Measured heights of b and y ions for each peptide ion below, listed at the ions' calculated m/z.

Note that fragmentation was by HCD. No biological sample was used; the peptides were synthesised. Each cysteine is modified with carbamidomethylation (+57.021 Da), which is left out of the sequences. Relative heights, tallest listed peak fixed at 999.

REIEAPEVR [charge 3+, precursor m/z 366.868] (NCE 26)
500.283 (999) <y4>, 528.278 (832) <b4>, 250.645 (670) <y4(2+)>, 403.230 (391) <y3>, 399.235 (389) <b3>, 175.119 (361) <y1>, 571.320 (350) <y5>, 599.315 (221) <b5>
274.187 (194) <y2>, 286.151 (136) <b2>

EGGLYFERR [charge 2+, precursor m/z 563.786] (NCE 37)
175.119 (999) <y1>, 499.264 (806) <y8(2+)>, 244.093 (599) <b3>, 331.220 (388) <y2>, 385.701 (161) <y5(2+)>, 470.754 (149) <y7(2+)>, 607.331 (136) <y4>, 357.177 (135) <b4>
770.394 (132) <y5>, 442.243 (118) <y6(2+)>, 952.452 (117) <b8>, 187.071 (106) <b2>, 304.169 (76) <y4(2+)>, 460.263 (61) <y3>, 520.240 (40) <b5>, 667.309 (25) <b6>
997.521 (21) <y8>, 796.351 (16) <b7>, 940.500 (15) <y7>, 883.478 (10) <y6>

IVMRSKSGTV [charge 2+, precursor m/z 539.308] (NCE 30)
865.456 (999) <y8>, 213.160 (625) <b2>, 480.768 (533) <b9(2+)>, 482.766 (499) <y9(2+)>, 715.428 (494) <b6>, 219.134 (273) <y2>, 964.524 (259) <y9>, 802.460 (248) <b7>

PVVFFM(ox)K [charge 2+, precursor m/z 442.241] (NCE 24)
687.353 (999) <y5>, 197.128 (585) <b2>, 588.285 (279) <y4>, 786.422 (244) <y6>, 296.197 (141) <b3>, 441.217 (100) <y3>, 147.113 (72) <y1>, 294.148 (52) <y2>
590.334 (26) <b5>

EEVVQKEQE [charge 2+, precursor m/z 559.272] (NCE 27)
661.315 (999) <y5>, 760.384 (921) <y6>, 259.092 (868) <b2>, 533.257 (680) <y4>, 859.452 (527) <y7>, 358.161 (371) <b3>, 380.695 (262) <y6(2+)>, 148.060 (255) <y1>
842.425 (155) <b7>, 430.230 (150) <y7(2+)>, 276.119 (114) <y2>, 457.229 (86) <b4>, 970.484 (65) <b8>, 421.716 (61) <b7(2+)>, 405.162 (37) <y3>, 485.746 (33) <b8(2+)>
713.383 (31) <b6>, 585.288 (26) <b5>, 331.161 (18) <y5(2+)>, 988.495 (13) <y8>

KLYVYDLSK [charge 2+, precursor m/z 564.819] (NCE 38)
234.145 (999) <y2>, 887.451 (864) <y7>, 625.319 (837) <y5>, 347.229 (790) <y3>, 462.256 (588) <y4>, 147.113 (545) <y1>, 724.388 (487) <y6>, 1000.535 (303) <y8>
782.408 (201) <b6>, 242.186 (196) <b2>, 405.250 (146) <b3>, 504.318 (121) <b4>, 667.381 (46) <b5>, 895.492 (32) <b7>, 982.524 (26) <b8>

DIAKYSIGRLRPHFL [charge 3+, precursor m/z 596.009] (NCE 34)
779.454 (999) <y13(2+)>, 679.888 (563) <y11(2+)>, 743.936 (388) <y12(2+)>, 229.118 (197) <b2>, 598.357 (125) <y10(2+)>, 132.102 (79) <y1>, 513.282 (44) <y4>, 300.155 (25) <b3>
782.467 (24) <y6>, 279.170 (21) <y2>, 754.428 (18) <b13(2+)>, 554.841 (14) <y9(2+)>, 498.299 (11) <y8(2+)>

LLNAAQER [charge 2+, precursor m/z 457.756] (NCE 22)
688.337 (999) <y6>, 227.175 (357) <b2>, 503.257 (188) <y4>, 574.294 (175) <y5>, 341.218 (91) <b3>, 344.672 (86) <y6(2+)>, 801.421 (78) <y7>, 401.214 (68) <y7(2+)>
432.220 (60) <y3>, 412.255 (41) <b4>, 304.162 (22) <y2>, 175.119 (16) <y1>, 483.293 (12) <b5>, 611.351 (4) <b6>, 287.651 (2) <y5(2+)>, 740.394 (2) <b7>

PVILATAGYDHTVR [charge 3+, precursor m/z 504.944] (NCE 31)
197.128 (999) <b2>, 545.767 (518) <y10(2+)>, 510.249 (453) <y9(2+)>, 602.309 (407) <y11(2+)>, 847.406 (393) <y7>, 310.213 (358) <b3>, 658.852 (325) <y12(2+)>, 459.725 (257) <y8(2+)>
512.294 (241) <y4>, 1090.528 (235) <y10>, 918.443 (235) <y8>, 1019.490 (208) <y9>, 424.206 (174) <y7(2+)>, 627.321 (169) <y5>, 375.235 (110) <y3>, 175.119 (102) <y1>
790.384 (92) <y6>, 423.297 (72) <b4>, 256.651 (69) <y4(2+)>, 708.386 (66) <y13(2+)>, 1203.612 (54) <y11>, 395.696 (53) <y6(2+)>, 274.187 (43) <y2>, 494.334 (40) <b5>
314.164 (40) <y5(2+)>, 595.381 (19) <b6>

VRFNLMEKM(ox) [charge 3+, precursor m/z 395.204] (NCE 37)
517.288 (999) <b4>, 294.148 (321) <y2>, 166.053 (265) <y1>, 256.177 (236) <b2>, 423.191 (171) <y3>, 630.372 (148) <b5>, 554.231 (116) <y4>, 403.245 (101) <b3>